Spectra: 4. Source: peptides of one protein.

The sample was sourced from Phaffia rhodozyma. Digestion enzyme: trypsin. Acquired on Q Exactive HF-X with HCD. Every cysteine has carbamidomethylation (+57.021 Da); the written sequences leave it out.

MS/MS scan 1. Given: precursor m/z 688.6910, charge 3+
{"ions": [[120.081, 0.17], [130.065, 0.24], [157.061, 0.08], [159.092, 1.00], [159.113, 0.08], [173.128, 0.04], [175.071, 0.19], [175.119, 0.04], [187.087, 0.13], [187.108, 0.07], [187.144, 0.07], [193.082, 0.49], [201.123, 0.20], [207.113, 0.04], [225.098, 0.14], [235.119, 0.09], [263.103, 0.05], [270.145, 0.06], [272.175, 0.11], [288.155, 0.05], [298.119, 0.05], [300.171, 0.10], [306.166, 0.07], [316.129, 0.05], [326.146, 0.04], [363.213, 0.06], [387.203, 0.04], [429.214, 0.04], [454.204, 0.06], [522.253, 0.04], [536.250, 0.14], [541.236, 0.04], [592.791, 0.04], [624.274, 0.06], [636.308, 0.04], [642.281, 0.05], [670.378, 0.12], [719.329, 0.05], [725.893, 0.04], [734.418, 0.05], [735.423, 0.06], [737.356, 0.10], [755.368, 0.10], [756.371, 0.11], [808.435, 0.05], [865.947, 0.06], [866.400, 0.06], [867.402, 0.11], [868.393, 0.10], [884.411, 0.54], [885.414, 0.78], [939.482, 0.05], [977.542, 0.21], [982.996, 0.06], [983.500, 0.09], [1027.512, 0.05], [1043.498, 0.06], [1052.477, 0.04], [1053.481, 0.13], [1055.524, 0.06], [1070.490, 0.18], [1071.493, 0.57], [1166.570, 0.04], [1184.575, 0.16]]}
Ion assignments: imm(F) = 120.081 | a2+ = 159.113 | y1+ = 175.119 | b2+ = 187.108 | b10++ = 592.791 | y11++ = 670.378 | y12-H2O++ = 725.893 | y13++ = 808.435 | y14++ = 865.947 | y15++ = 939.482 | y8+ = 977.542 | y16++ = 982.996 | y16++ M+1 = 983.500 | b9-NH3+ = 1070.490 | b10-H2O+ = 1166.570 | b10+ = 1184.575
First choice: VSFDFEPHKPINTTLYR, probability 0.99

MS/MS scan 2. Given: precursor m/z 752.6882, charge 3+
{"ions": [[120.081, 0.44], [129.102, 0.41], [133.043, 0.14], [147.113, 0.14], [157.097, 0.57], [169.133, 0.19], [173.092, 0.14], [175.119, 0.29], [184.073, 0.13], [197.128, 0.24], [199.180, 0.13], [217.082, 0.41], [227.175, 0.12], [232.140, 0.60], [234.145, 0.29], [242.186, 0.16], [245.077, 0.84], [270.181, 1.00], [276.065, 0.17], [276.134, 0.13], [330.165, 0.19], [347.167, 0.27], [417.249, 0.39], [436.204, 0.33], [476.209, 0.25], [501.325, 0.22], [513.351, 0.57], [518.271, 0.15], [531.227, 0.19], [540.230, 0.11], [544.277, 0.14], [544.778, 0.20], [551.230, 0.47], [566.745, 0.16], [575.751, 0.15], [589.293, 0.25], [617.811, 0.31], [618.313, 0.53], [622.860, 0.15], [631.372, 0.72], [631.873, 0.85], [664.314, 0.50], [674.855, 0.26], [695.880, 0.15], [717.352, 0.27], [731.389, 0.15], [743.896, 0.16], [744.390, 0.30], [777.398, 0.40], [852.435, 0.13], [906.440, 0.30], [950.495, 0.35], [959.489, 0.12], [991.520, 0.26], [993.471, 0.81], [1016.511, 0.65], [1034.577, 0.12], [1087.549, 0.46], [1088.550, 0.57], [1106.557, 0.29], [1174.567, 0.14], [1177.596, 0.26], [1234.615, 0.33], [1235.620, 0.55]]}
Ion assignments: imm(F) = 120.081 | y1-H2O+ = 129.102 | a1+ = 133.043 | y1+ = 147.113 | y2+ = 234.145 | b2+ = 276.065 | LSE internal = 330.165 | y4+ = 436.204 | K(gg)FQ internal = 518.271 | b8-H2O++ = 531.227 | b8++ = 540.230 | y10-H2O++ = 544.778 | y5+ = 551.230 | b9-H2O++ = 566.745 | b9++ = 575.751 | y6+ = 664.314 | y7+ = 777.398 | y8+ = 906.440 | y9+ = 993.471 | y10-H2O+ = 1088.550 | y10+ = 1106.557 | y11+ = 1177.596
First choice: CDNK(gg)FQTAALSELLDSDSK, probability 0.99

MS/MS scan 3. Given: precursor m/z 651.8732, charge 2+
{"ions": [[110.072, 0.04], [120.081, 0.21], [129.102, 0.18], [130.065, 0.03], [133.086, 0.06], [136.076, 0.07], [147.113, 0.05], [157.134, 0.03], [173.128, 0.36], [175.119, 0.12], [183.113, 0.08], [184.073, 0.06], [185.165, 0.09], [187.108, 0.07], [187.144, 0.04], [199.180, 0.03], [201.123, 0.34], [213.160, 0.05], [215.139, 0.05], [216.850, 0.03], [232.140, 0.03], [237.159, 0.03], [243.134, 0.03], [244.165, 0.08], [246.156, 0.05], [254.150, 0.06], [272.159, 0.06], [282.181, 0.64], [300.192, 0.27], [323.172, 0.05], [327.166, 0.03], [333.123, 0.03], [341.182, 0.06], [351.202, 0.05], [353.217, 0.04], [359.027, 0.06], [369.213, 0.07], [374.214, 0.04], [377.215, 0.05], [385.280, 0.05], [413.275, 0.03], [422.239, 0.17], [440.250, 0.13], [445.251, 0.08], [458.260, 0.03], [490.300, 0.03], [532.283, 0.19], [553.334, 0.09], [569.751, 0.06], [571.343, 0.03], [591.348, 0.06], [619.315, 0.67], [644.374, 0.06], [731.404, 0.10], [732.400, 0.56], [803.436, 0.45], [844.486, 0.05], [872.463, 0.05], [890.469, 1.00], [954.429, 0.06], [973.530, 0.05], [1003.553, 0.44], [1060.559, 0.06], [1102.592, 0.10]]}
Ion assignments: a2+ = 173.128 | y1+ = 175.119 | b2-H2O+ = 183.113 | VL-CO internal = 185.165 | SV internal = 187.108 | b2+ = 201.123 | VL internal = 213.160 | y2+ = 246.156 | LSA-H2O internal = 254.150 | LSA internal = 272.159 | b3-H2O+ = 282.181 | b3+ = 300.192 | y3+ = 374.214 | a4+ = 385.280 | b4+ = 413.275 | y4+ = 445.251 | y5+ = 532.283 | b6-H2O+ = 553.334 | b6+ = 571.343 | y6+ = 619.315 | y7+ = 732.400 | y8+ = 803.436 | y9-H2O+ = 872.463 | y9+ = 890.469 | y10+ = 1003.553
First choice: LSVLSAISSAQAR, probability 0.99

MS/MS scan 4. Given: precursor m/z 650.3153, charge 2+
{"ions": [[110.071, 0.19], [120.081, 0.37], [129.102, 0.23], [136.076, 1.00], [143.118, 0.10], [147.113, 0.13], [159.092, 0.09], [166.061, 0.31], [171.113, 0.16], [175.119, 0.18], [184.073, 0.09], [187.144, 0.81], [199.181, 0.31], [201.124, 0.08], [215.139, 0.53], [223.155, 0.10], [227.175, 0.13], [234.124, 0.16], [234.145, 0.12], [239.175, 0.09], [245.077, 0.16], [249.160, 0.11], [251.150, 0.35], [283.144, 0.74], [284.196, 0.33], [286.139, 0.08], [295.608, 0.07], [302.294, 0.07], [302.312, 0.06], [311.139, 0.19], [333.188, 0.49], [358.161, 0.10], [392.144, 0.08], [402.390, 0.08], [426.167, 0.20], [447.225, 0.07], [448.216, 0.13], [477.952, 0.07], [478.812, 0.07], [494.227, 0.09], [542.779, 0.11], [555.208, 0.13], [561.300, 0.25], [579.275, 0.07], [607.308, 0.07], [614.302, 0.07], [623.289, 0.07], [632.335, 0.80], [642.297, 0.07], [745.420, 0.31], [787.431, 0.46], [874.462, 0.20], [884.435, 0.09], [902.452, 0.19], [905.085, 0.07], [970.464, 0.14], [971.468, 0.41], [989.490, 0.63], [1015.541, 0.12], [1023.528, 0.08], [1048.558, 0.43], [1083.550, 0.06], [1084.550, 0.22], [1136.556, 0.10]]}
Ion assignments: imm(F) = 120.081 | imm(Y) = 136.076 | y1+ = 175.119 | DE internal = 245.077 | a2+ = 283.144 | b2+ = 311.139 | y3+ = 333.188 | DEI internal = 358.161 | FDE internal = 392.144 | b3+ = 426.167 | y4+ = 448.216 | b4+ = 555.208 | y5+ = 561.300 | y6+ = 632.335 | y7+ = 745.420 | y8+ = 874.462 | y9+ = 989.490 | y10+ = 1136.556
First choice: YFDEIALDTGR, probability 0.99
Another precursor seems to contribute: GLLLDPTNTNLK, charge 2, m/z 649.87; its peaks: y1+ = 147.113 | b2+ = 171.113 | b3+ = 284.196 | y7+ = 787.431 | y8+ = 902.452 | y9+ = 1015.541

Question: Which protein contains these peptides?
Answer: Peptide chain release factor erf arf subunit 1 (A0A0F7SI47).

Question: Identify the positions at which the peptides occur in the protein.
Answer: LSVLSAISSAQAR (53-65), VSFDFEPHKPINTTLYR (94-110), CDNKFQTAALSELLDSDSK (111-129), YFDEIALDTGR (274-284).

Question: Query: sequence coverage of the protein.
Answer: Of the 428 residues in the protein, the peptides cover 60, or 14%.